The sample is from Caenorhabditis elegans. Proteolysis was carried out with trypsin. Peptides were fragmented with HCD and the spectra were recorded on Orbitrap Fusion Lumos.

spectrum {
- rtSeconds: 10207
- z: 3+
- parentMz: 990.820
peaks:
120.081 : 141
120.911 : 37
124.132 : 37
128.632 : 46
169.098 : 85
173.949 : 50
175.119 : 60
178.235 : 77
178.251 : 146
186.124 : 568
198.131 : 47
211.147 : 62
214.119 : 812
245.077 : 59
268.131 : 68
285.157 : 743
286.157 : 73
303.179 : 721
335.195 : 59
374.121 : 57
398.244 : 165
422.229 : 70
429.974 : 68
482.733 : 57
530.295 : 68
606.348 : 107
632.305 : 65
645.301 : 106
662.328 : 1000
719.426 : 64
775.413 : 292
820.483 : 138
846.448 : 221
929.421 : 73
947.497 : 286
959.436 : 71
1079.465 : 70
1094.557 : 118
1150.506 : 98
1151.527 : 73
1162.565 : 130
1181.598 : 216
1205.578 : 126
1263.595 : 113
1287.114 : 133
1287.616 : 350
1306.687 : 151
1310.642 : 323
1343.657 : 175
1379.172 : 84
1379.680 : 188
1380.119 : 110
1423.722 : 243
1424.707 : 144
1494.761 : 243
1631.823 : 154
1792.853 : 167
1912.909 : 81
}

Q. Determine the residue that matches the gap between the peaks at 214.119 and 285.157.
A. It works out to 71.038, which fits alanine (A) (residue mass 71.037).

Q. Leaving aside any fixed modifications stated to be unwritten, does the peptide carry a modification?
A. Yes. Modification entry: carbamidomethylation on C12.

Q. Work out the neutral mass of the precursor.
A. Applying (m/z − 1.00728) × 3 yields 2969.438 Da.

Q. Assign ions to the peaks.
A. 175.12 = y1 | 303.18 = y2 | 662.33 = y5 | 775.41 = y6 | 846.45 = y7 | 947.50 = y8 | 1094.56 = y9 | 1181.60 = y10 | 1310.64 = y11 | 1423.72 = y12 | 1494.76 = y13 | 1631.82 = y14 | 1205.58 = y21^2 | 1287.11 = y22^2 | 1343.66 = y23^2 | 1379.17 = y24^2 | 214.12 = b2 | 285.16 = b3 | 398.24 = b4 | 645.30 = y5-17 | 268.13 = b3-17 | 186.12 = a2 | 211.15 = LP internal | 120.08 = immonium F | 1287.62 = y22^2+i | 1379.68 = y24^2+i

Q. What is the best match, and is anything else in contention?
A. NVAIYSGFDVLC(cam)HALESFTALPFDQR (firm)

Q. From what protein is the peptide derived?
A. Hydroxyacid-oxoacid transhydrogenase, mitochondrial (hphd-1, Q9U2M4), residues 231 to 256.

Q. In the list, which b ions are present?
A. b2, b3 and b4.

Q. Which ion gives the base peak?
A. m/z 662.328 corresponds to y5, i.e. the last 5 residues (PFDQR), charge 1+.

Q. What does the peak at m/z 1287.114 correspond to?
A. You are looking at y22^2 at m/z 1287.114, which corresponds to the last 22 residues (YSGFDVLCHALESFTALPFDQR), charge 2+.